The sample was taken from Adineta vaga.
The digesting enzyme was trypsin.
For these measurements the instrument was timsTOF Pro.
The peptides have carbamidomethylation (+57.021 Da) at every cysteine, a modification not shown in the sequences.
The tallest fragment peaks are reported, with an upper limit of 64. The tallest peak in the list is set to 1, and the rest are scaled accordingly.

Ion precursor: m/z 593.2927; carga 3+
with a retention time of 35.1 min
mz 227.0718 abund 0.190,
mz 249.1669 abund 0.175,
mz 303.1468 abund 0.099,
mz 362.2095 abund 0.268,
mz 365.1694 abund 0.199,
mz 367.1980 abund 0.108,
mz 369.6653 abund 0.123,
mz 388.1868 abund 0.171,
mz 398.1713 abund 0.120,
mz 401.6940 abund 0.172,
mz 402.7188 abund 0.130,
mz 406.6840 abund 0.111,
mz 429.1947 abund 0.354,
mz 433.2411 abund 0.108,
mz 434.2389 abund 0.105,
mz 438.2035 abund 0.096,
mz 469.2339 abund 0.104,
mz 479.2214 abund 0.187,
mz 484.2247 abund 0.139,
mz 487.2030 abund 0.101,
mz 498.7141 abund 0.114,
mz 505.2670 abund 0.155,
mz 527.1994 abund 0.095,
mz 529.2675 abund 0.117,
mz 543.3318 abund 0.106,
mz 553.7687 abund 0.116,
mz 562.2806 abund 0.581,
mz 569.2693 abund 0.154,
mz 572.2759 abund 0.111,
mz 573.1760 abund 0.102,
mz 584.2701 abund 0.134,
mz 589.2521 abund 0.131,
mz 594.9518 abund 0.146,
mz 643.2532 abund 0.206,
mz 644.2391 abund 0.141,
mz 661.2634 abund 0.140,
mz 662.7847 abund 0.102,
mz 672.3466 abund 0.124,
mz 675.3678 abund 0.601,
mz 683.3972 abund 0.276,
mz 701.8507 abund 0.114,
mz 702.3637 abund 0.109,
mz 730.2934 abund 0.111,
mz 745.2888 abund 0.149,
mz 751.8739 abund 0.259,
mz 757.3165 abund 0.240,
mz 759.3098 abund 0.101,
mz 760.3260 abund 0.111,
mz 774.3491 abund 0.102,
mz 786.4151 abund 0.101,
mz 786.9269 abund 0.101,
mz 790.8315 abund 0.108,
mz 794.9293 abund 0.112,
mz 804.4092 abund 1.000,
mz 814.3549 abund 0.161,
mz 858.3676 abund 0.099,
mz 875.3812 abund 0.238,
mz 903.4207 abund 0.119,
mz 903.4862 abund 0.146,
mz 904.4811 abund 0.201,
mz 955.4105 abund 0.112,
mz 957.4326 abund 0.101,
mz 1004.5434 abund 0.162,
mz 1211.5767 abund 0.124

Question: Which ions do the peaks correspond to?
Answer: y3 = 362.2095, y4 = 433.2411, y5 = 562.2806, y6 = 675.3678, y7 = 804.4092, y8 = 903.4862, y9 = 1004.5434, b5 = 661.2634, b6 = 774.3491, b7 = 875.3812, b7(2+) = 438.2035, y12-18(2+) = 672.3466, b5-18 = 643.2532, b5-17 = 644.2391, b6-17 = 757.3165, b7-17 = 858.3676, b7-18(2+) = 429.1947, b8-17 = 957.4326, b8-17(2+) = 479.2214

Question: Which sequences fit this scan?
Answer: QKCEDITVELEASQK
Match confidence: 0.99